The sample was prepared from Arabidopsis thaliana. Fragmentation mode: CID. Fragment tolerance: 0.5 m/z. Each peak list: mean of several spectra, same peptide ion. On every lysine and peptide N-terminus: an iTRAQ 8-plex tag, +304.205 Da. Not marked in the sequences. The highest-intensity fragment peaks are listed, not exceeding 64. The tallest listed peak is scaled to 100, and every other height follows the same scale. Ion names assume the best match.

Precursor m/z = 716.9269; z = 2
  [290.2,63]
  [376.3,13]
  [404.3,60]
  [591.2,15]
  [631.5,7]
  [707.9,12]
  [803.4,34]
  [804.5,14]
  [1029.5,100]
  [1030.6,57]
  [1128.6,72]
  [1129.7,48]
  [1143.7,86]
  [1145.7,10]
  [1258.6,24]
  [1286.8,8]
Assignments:
mz,ion
290.2,y2
376.3,a1
404.3,b1
591.2,y4
707.9,p-H2O++
803.4,y6
804.5,y6 M+1
1029.5,y8
1030.6,y8 M+1
1143.7,b7
1258.6,b8
Rank 1: VLLLVWDDR (80%) / VILLVWDDR (20%)
Leucine and isoleucine cannot be told apart here.